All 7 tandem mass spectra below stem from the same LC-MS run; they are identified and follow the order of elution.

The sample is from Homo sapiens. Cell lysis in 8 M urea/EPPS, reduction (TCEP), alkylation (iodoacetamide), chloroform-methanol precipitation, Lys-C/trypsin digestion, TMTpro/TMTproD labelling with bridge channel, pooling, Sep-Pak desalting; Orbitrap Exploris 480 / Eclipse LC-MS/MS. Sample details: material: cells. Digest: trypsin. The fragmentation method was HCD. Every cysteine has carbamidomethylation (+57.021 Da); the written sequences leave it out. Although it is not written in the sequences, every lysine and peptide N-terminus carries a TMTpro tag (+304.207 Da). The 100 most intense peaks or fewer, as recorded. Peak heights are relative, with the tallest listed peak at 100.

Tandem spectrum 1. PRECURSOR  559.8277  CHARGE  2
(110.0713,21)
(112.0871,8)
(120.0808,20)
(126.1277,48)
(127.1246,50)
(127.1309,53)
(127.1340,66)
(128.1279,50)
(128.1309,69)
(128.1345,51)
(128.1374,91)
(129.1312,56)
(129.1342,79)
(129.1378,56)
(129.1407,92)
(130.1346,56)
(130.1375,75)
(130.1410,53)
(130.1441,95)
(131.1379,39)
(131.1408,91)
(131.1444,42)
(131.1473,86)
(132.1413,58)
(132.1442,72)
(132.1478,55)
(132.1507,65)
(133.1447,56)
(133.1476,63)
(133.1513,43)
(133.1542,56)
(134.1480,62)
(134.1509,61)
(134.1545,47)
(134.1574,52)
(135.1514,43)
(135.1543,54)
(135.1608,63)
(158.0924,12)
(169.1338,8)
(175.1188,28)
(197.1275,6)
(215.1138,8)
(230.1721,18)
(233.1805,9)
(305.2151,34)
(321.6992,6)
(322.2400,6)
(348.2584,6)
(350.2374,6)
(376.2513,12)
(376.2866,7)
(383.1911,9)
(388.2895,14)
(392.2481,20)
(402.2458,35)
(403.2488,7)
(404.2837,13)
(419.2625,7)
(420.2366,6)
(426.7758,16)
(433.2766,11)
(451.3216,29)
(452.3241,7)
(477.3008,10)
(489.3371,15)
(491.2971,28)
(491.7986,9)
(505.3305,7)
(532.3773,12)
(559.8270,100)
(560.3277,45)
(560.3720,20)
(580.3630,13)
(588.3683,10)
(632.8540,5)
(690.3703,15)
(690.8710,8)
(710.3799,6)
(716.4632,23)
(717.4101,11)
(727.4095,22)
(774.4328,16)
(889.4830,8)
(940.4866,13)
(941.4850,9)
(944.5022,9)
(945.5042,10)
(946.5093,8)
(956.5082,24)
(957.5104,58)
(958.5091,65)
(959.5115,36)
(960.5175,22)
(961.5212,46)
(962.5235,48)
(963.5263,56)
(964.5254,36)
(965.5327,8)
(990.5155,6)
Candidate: SPVEGLGR
Certainty: 99%
Explained intensity: 74%
Labelled peaks:
mz,ion
112.0871,immonium R-NH3
126.1277,reporter ion
127.1246,reporter ion
127.1309,reporter ion
127.1340,reporter ion
128.1279,reporter ion
128.1309,reporter ion
128.1345,reporter ion
128.1374,reporter ion
129.1312,reporter ion
129.1342,reporter ion
129.1378,reporter ion
129.1407,reporter ion
130.1346,reporter ion
130.1375,reporter ion
130.1410,reporter ion
130.1441,reporter ion
131.1379,reporter ion
131.1408,reporter ion
131.1444,reporter ion
131.1473,reporter ion
132.1413,reporter ion
132.1442,reporter ion
132.1478,reporter ion
132.1507,reporter ion
133.1447,reporter ion
133.1476,reporter ion
133.1513,reporter ion
133.1542,reporter ion
134.1480,reporter ion
134.1509,reporter ion
134.1545,reporter ion
134.1574,reporter ion
135.1514,reporter ion
135.1543,reporter ion
135.1608,reporter ion
158.0924,y_1-NH3
175.1188,y_1
215.1138,y_2-NH3
305.2151,tag ion
392.2481,b_1
402.2458,y_4
403.2488,y_4 iso1
559.8270,p²⁺
560.3277,p²⁺ iso1
588.3683,b_3
710.3799,y_7-NH3
717.4101,b_4
727.4095,y_7
774.4328,b_5

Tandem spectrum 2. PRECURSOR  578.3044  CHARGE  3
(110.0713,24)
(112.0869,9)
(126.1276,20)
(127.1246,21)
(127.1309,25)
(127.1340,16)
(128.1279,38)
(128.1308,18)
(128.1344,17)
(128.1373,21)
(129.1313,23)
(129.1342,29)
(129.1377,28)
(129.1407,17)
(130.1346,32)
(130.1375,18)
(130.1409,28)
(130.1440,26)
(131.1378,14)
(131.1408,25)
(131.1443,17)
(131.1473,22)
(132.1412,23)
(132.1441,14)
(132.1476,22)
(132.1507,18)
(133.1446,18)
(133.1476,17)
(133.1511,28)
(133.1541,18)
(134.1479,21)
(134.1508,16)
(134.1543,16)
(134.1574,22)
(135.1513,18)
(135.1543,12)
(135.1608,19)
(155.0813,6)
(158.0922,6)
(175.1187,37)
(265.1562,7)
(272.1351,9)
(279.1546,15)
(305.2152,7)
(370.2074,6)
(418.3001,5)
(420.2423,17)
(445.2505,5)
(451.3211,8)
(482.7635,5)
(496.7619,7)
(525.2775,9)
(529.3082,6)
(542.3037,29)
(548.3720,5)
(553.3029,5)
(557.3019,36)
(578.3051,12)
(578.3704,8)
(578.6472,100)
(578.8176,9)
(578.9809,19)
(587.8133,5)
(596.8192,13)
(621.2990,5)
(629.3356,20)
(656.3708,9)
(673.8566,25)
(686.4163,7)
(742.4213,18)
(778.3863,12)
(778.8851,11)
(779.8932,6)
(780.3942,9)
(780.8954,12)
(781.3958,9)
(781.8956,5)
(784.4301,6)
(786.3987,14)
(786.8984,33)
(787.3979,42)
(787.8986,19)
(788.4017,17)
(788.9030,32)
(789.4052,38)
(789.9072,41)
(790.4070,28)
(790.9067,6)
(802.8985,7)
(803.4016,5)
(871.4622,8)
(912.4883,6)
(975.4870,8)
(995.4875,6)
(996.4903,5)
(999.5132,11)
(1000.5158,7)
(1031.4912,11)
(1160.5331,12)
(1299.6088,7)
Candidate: DHLSQQVGM(+15.99)LER
Certainty: 99%
Explained intensity: 56%
Labelled peaks:
mz,ion
110.0713,immonium H
112.0869,immonium R-NH3
126.1276,reporter ion
127.1246,reporter ion
127.1309,reporter ion
127.1340,reporter ion
128.1279,reporter ion
128.1308,reporter ion
128.1344,reporter ion
128.1373,reporter ion
129.1313,reporter ion
129.1342,reporter ion
129.1377,reporter ion
129.1407,reporter ion
130.1346,reporter ion
130.1375,reporter ion
130.1409,reporter ion
130.1440,reporter ion
131.1378,reporter ion
131.1408,reporter ion
131.1443,reporter ion
131.1473,reporter ion
132.1412,reporter ion
132.1441,reporter ion
132.1476,reporter ion
132.1507,reporter ion
133.1446,reporter ion
133.1476,reporter ion
133.1511,reporter ion
133.1541,reporter ion
134.1479,reporter ion
134.1508,reporter ion
134.1543,reporter ion
134.1574,reporter ion
135.1513,reporter ion
135.1543,reporter ion
135.1608,reporter ion
158.0922,y_1-NH3
175.1187,y_1
279.1546,b_2²⁺
305.2152,tag ion
370.2074,b_4-H2O²⁺
420.2423,b_1
529.3082,a_2
557.3019,b_2
578.3051,p³⁺
621.2990,y_5
656.3708,y_6-CH4SO
784.4301,y_7-CH4SO
912.4883,y_8-CH4SO

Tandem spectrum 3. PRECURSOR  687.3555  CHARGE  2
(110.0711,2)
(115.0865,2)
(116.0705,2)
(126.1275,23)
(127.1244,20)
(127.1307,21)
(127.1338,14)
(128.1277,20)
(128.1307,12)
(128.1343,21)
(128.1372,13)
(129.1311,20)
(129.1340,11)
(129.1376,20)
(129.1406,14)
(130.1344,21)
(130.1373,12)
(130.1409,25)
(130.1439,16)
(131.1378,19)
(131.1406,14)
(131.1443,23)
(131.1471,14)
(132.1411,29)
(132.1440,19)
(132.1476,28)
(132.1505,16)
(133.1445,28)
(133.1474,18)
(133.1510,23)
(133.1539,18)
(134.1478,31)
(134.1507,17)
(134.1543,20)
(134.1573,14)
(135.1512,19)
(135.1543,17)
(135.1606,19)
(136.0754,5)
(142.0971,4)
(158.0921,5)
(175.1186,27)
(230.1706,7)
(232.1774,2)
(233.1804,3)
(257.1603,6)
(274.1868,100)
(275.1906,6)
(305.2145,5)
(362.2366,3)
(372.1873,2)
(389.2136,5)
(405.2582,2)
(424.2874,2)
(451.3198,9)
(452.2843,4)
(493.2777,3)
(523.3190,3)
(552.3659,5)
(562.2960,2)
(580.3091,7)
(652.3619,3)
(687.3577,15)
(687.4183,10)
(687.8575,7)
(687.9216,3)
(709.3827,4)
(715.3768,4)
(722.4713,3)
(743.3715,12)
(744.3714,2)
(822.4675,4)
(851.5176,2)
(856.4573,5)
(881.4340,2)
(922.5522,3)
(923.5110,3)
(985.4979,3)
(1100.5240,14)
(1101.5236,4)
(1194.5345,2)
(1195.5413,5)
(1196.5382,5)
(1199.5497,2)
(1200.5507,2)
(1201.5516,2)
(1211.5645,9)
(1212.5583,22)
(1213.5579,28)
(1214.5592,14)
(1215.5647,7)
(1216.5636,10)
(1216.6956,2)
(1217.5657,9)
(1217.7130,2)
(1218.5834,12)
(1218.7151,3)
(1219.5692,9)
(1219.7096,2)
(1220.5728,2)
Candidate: GMSYLEDVR
Certainty: 99%
Explained intensity: 80%
Labelled peaks:
mz,ion
126.1275,reporter ion
127.1244,reporter ion
127.1307,reporter ion
127.1338,reporter ion
128.1277,reporter ion
128.1307,reporter ion
128.1343,reporter ion
128.1372,reporter ion
129.1311,reporter ion
129.1340,reporter ion
129.1376,reporter ion
129.1406,reporter ion
130.1344,reporter ion
130.1373,reporter ion
130.1409,reporter ion
130.1439,reporter ion
131.1378,reporter ion
131.1406,reporter ion
131.1443,reporter ion
131.1471,reporter ion
132.1411,reporter ion
132.1440,reporter ion
132.1476,reporter ion
132.1505,reporter ion
133.1445,reporter ion
133.1474,reporter ion
133.1510,reporter ion
133.1539,reporter ion
134.1478,reporter ion
134.1507,reporter ion
134.1543,reporter ion
134.1573,reporter ion
135.1512,reporter ion
135.1543,reporter ion
135.1606,reporter ion
136.0754,immonium Y
158.0921,y_1-NH3
175.1186,y_1
257.1603,y_2-NH3
274.1868,y_2
275.1906,y_2 iso1
305.2145,tag ion
362.2366,b_1
372.1873,y_3-NH3
389.2136,y_3
493.2777,b_2
562.2960,b_3-H2O
580.3091,b_3
687.3577,p²⁺
687.8575,p²⁺ iso1
715.3768,a_4
743.3715,b_4
744.3714,b_4 iso1
856.4573,b_5
881.4340,y_7
985.4979,b_6
1100.5240,b_7
1101.5236,b_7 iso1

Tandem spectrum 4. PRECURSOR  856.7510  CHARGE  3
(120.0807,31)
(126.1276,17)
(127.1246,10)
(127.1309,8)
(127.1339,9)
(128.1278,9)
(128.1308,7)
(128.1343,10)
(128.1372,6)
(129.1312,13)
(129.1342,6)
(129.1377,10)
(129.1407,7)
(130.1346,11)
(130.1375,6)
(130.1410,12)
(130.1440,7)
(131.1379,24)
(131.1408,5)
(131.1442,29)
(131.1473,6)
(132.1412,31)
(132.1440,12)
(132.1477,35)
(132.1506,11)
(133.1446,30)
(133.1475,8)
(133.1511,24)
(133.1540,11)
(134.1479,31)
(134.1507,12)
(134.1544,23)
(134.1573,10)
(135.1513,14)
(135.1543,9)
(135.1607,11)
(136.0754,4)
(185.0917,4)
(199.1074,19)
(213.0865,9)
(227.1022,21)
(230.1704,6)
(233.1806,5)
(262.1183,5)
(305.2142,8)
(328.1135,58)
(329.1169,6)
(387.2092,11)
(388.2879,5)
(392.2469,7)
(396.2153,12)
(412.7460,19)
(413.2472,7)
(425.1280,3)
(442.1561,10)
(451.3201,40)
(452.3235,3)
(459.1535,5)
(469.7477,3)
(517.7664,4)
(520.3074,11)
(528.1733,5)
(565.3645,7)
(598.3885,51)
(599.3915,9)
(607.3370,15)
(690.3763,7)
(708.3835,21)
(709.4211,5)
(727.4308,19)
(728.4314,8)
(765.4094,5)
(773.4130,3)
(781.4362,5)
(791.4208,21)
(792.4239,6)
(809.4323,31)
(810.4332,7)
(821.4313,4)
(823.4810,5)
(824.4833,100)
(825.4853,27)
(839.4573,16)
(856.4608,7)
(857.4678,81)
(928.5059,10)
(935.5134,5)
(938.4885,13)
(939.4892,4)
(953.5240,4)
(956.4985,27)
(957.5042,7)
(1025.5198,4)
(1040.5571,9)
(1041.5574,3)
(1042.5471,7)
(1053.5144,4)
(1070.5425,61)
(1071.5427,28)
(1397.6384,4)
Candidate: SQSTTFNPDDMSEPEFK
Certainty: 99%
Explained intensity: 87%
Labelled peaks:
mz,ion
120.0807,immonium F
126.1276,reporter ion
127.1246,reporter ion
127.1309,reporter ion
127.1339,reporter ion
128.1278,reporter ion
128.1308,reporter ion
128.1343,reporter ion
128.1372,reporter ion
129.1312,reporter ion
129.1342,reporter ion
129.1377,reporter ion
129.1407,reporter ion
130.1346,reporter ion
130.1375,reporter ion
130.1410,reporter ion
130.1440,reporter ion
131.1379,reporter ion
131.1408,reporter ion
131.1442,reporter ion
131.1473,reporter ion
132.1412,reporter ion
132.1440,reporter ion
132.1477,reporter ion
132.1506,reporter ion
133.1446,reporter ion
133.1475,reporter ion
133.1511,reporter ion
133.1540,reporter ion
134.1479,reporter ion
134.1507,reporter ion
134.1544,reporter ion
134.1573,reporter ion
135.1513,reporter ion
135.1543,reporter ion
135.1607,reporter ion
185.0917,int PD-CO
199.1074,int EP-CO
213.0865,int PD
227.1022,int EP
262.1183,int FN
305.2142,tag ion
328.1135,int PDD
329.1169,int PDD iso1
392.2469,b_1
412.7460,y_4²⁺
413.2472,y_4²⁺ iso1
442.1561,int NPDD
451.3201,y_1
452.3235,y_1 iso1
459.1535,int PDDM
520.3074,b_2
598.3885,y_2
599.3915,y_2 iso1
607.3370,b_3
690.3763,b_4-H2O
708.3835,b_4
709.4211,y_3-H2O
727.4308,y_3
728.4314,y_3 iso1
781.4362,a_5
791.4208,b_5-H2O
792.4239,b_5-H2O iso1
809.4323,b_5
810.4332,b_5 iso1
824.4833,y_4
825.4853,y_4 iso1
928.5059,a_6
935.5134,y_5-H2O
938.4885,b_6-H2O
939.4892,b_6-H2O iso1
953.5240,y_5
956.4985,b_6
957.5042,b_6 iso1
1040.5571,y_6
1041.5574,y_6 iso1
1042.5471,a_7
1053.5144,b_7-NH3
1070.5425,b_7
1071.5427,b_7 iso1
1397.6384,b_10

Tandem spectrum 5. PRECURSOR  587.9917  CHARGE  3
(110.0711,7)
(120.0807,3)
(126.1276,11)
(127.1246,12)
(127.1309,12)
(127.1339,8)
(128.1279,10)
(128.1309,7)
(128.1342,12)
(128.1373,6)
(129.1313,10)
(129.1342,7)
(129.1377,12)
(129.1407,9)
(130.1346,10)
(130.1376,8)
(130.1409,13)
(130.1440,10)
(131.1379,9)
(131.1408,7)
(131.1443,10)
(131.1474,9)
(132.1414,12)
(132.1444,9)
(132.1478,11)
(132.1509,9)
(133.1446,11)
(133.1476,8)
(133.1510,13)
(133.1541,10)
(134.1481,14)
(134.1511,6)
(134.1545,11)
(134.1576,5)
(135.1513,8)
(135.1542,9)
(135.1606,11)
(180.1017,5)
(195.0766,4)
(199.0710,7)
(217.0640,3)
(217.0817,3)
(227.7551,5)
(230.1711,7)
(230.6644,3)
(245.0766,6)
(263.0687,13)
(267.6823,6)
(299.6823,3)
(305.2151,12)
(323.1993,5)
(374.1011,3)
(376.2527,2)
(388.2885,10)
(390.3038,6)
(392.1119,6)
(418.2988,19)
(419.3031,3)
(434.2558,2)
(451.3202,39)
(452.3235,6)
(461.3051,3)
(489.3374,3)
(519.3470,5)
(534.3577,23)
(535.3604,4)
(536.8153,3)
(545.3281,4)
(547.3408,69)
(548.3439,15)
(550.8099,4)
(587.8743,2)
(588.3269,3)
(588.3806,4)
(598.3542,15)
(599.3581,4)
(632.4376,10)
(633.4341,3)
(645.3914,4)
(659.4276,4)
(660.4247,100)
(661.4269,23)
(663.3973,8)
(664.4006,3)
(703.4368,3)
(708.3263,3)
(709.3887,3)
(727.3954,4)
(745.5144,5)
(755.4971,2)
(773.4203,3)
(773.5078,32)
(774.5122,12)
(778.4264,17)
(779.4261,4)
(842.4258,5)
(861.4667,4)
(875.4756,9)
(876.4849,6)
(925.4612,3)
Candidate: LELIM(+15.99)DEM(+15.99)K
Certainty: 99%
Explained intensity: 86%
Labelled peaks:
mz,ion
126.1276,reporter ion
127.1246,reporter ion
127.1309,reporter ion
127.1339,reporter ion
128.1279,reporter ion
128.1309,reporter ion
128.1342,reporter ion
128.1373,reporter ion
129.1313,reporter ion
129.1342,reporter ion
129.1377,reporter ion
129.1407,reporter ion
130.1346,reporter ion
130.1376,reporter ion
130.1409,reporter ion
130.1440,reporter ion
131.1379,reporter ion
131.1408,reporter ion
131.1443,reporter ion
131.1474,reporter ion
132.1414,reporter ion
132.1444,reporter ion
132.1478,reporter ion
132.1509,reporter ion
133.1446,reporter ion
133.1476,reporter ion
133.1510,reporter ion
133.1541,reporter ion
134.1481,reporter ion
134.1511,reporter ion
134.1545,reporter ion
134.1576,reporter ion
135.1513,reporter ion
135.1542,reporter ion
135.1606,reporter ion
217.0817,int DE-CO
245.0766,int DE
263.0687,int M(+15.99)D
267.6823,y_2-CH4SO²⁺
299.6823,y_2²⁺
305.2151,tag ion
374.1011,int M(+15.99)DE-H2O
390.3038,a_1
392.1119,int M(+15.99)DE
418.2988,b_1
419.3031,b_1 iso1
451.3202,y_1
452.3235,y_1 iso1
519.3470,a_2
534.3577,y_2-CH4SO
535.3604,y_2-CH4SO iso1
547.3408,b_2
548.3439,b_2 iso1
598.3542,y_2
599.3581,y_2 iso1
660.4247,b_3
661.4269,b_3 iso1
663.3973,y_3-CH4SO
664.4006,y_3-CH4SO iso1
709.3887,y_3-H2O
727.3954,y_3
745.5144,a_4
755.4971,b_4-H2O
773.5078,b_4
774.5122,b_4 iso1
778.4264,y_4-CH4SO
779.4261,y_4-CH4SO iso1
842.4258,y_4
925.4612,y_5-CH4SO

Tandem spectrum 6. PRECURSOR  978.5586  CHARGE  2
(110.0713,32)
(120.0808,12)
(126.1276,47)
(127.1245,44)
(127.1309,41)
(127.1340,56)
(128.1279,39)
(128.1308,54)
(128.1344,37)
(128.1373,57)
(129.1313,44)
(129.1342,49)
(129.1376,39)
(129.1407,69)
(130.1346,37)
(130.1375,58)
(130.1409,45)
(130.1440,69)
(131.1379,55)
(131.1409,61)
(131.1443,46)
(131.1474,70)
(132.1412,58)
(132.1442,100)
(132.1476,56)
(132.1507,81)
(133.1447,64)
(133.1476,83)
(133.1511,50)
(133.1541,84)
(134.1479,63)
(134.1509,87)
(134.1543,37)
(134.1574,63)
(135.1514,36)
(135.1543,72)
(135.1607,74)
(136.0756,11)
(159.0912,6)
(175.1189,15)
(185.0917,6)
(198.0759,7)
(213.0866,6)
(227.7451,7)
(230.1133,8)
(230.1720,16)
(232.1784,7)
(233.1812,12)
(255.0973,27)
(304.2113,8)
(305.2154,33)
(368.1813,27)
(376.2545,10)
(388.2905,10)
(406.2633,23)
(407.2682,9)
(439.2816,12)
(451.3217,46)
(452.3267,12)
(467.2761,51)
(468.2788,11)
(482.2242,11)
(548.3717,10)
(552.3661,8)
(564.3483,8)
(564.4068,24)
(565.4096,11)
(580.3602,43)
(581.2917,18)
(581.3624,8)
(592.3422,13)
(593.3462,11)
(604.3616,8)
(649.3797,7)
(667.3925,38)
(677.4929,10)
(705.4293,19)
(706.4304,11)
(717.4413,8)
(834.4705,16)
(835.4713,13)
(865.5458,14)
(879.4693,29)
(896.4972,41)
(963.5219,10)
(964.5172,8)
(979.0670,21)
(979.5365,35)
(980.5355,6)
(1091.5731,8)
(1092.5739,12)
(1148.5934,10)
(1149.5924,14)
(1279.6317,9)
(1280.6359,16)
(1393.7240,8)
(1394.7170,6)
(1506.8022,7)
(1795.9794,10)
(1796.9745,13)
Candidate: TWLEEQGMILK
Certainty: 99%
Explained intensity: 78%
Labelled peaks:
mz,ion
126.1276,reporter ion
127.1245,reporter ion
127.1309,reporter ion
127.1340,reporter ion
128.1279,reporter ion
128.1308,reporter ion
128.1344,reporter ion
128.1373,reporter ion
129.1313,reporter ion
129.1342,reporter ion
129.1376,reporter ion
129.1407,reporter ion
130.1346,reporter ion
130.1375,reporter ion
130.1409,reporter ion
130.1440,reporter ion
131.1379,reporter ion
131.1409,reporter ion
131.1443,reporter ion
131.1474,reporter ion
132.1412,reporter ion
132.1442,reporter ion
132.1476,reporter ion
132.1507,reporter ion
133.1447,reporter ion
133.1476,reporter ion
133.1511,reporter ion
133.1541,reporter ion
134.1479,reporter ion
134.1509,reporter ion
134.1543,reporter ion
134.1574,reporter ion
135.1514,reporter ion
135.1543,reporter ion
135.1607,reporter ion
159.0912,immonium W
305.2154,tag ion
406.2633,b_1
407.2682,b_1 iso1
451.3217,y_1
452.3267,y_1 iso1
564.3483,a_2
564.4068,y_2
565.4096,y_2 iso1
592.3422,b_2
677.4929,y_3
705.4293,b_3
706.4304,b_3 iso1
834.4705,b_4
835.4713,b_4 iso1
865.5458,y_5
963.5219,b_5
964.5172,b_5 iso1
1091.5731,b_6
1148.5934,b_7
1149.5924,b_7 iso1
1279.6317,b_8

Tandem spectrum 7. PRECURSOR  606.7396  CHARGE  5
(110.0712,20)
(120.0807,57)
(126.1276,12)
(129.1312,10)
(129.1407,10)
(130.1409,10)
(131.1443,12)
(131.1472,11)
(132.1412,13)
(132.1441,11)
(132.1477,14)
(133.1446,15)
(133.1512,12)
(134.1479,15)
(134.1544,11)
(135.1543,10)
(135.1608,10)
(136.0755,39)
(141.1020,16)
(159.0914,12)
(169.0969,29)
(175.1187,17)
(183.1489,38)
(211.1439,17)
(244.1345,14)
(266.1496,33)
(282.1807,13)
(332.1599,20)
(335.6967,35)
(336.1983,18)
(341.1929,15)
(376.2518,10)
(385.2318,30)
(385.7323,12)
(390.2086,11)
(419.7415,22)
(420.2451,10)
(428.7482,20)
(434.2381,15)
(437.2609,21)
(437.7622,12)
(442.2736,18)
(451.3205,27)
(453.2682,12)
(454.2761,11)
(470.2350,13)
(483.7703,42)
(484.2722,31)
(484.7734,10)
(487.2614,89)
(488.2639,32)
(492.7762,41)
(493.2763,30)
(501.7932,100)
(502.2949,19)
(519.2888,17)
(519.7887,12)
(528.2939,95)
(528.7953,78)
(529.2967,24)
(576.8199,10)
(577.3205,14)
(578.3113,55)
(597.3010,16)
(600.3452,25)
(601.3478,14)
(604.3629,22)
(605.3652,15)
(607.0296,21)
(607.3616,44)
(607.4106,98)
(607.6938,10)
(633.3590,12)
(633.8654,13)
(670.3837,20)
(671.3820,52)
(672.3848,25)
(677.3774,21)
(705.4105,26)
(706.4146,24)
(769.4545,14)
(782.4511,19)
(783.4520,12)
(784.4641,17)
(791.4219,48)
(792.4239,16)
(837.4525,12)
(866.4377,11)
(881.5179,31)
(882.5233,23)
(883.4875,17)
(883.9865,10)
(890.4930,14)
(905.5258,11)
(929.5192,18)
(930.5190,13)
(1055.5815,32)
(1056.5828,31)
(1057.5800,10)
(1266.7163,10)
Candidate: HVEVSQAPLPPAPAYLSSPLALPSQR
Certainty: 98%
Explained intensity: 64%
Labelled peaks:
mz,ion
110.0712,immonium H
126.1276,reporter ion
129.1312,reporter ion
129.1407,reporter ion
130.1409,reporter ion
131.1443,reporter ion
131.1472,reporter ion
132.1412,reporter ion
132.1441,reporter ion
132.1477,reporter ion
133.1446,reporter ion
133.1512,reporter ion
134.1479,reporter ion
134.1544,reporter ion
135.1543,reporter ion
135.1608,reporter ion
136.0755,immonium Y
141.1020,int AP-CO
169.0969,int AP
175.1187,y_1
183.1489,int PL-CO
211.1439,int PL
244.1345,y_4²⁺
266.1496,int PPA
282.1807,int APL
332.1599,int PAY
335.6967,b_3²⁺
336.1983,b_3²⁺ iso1
385.2318,b_4²⁺
385.7323,b_4²⁺ iso1
390.2086,y_3
419.7415,b_5-H2O²⁺
420.2451,b_5-H2O²⁺ iso1
428.7482,b_5²⁺
434.2381,int PPAPA
442.2736,b_1
470.2350,y_4-NH3
483.7703,b_6-H2O²⁺
484.2722,b_6-H2O²⁺ iso1
484.7734,b_6-H2O²⁺ iso2
487.2614,y_4
488.2639,y_4 iso1
492.7762,b_6²⁺
493.2763,b_6²⁺ iso1
519.2888,b_7-H2O²⁺
519.7887,b_7-H2O²⁺ iso1
528.2939,b_7²⁺
528.7953,b_7²⁺ iso1
529.2967,b_7²⁺ iso2
576.8199,b_8²⁺
577.3205,b_8²⁺ iso1
597.3010,int PPAPAY
600.3452,y_5
601.3478,y_5 iso1
633.3590,b_9²⁺
633.8654,b_9²⁺ iso1
670.3837,b_3
671.3820,y_6
672.3848,y_6 iso1
769.4545,b_4
784.4641,y_7
881.5179,y_8
882.5233,y_8 iso1
1055.5815,b_7
1056.5828,b_7 iso1
1057.5800,b_7 iso2